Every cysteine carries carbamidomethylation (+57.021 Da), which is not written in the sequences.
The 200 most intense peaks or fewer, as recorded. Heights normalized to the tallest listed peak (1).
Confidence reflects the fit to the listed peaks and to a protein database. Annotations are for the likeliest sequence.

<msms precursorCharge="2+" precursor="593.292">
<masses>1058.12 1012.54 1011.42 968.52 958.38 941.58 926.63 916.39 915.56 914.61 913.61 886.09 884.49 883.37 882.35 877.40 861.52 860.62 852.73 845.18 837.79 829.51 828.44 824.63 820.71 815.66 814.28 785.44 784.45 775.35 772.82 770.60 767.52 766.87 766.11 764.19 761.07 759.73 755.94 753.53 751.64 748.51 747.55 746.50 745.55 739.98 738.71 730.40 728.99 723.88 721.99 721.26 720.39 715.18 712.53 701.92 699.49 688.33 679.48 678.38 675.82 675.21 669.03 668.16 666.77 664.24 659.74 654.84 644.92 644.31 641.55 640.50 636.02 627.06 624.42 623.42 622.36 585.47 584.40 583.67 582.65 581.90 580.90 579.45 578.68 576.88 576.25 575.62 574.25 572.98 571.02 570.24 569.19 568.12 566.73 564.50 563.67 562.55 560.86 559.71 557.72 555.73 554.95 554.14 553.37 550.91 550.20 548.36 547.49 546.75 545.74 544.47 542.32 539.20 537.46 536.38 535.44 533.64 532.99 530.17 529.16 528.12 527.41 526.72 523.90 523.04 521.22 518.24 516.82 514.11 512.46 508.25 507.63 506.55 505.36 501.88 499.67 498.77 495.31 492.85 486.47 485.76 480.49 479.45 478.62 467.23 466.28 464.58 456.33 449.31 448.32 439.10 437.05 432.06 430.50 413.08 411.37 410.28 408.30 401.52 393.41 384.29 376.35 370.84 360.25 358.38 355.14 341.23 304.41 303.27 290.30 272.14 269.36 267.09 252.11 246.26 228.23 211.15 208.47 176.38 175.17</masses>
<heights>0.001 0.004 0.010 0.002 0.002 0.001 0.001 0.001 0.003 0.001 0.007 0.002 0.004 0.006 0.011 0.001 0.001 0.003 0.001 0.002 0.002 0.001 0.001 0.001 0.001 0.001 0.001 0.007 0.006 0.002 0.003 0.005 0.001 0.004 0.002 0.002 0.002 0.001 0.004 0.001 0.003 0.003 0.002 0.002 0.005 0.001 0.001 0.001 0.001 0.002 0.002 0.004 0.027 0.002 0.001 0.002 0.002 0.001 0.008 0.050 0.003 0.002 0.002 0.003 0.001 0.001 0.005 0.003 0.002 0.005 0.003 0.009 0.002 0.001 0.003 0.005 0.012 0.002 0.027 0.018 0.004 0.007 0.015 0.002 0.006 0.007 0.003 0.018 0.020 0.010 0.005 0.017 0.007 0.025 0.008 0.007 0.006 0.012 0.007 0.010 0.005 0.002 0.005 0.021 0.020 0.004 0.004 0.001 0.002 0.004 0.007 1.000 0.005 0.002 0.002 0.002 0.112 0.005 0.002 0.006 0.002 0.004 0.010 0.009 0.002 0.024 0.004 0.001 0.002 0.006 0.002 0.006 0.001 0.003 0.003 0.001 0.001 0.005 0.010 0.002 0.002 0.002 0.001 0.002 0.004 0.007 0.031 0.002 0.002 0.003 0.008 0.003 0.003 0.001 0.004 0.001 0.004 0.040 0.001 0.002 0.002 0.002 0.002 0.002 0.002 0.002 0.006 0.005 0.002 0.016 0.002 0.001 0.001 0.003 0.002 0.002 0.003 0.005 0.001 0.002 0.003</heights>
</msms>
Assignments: y3 at 466.28 | y5 at 678.38 | b6 at 720.39 | b4-H3PO4 at 410.28 | precursor-H3PO4²⁺ at 544.47 | precursor-H2O²⁺ at 584.40 | b4-H3PO4 M+1 at 411.37 | y3 M+1 at 467.23 | y5 M+1 at 679.48 | b6 M+1 at 721.26
Best match: ARLS(ph)PDYKR
Posterior probability: 99%
Modifications: phosphorylation on S4; Formula: C48H81N16O17P; Theoretical neutral mass: 1184.5703 Da; Matched intensity: 59%; Bond coverage: 2 of 8; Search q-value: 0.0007

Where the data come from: Material from Arabidopsis thaliana was analysed. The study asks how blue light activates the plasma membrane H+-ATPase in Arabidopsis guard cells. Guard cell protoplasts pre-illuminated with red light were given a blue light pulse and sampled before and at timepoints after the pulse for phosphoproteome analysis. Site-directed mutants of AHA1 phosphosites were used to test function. Recorded for this sample: material: guard cell protoplasts; extract: phosphopeptides (HAMMOC enrichment). enzyme=trypsin. Instrument of acquisition: LTQ Orbitrap. The fragment scans are low resolution (about ±0.5 m/z).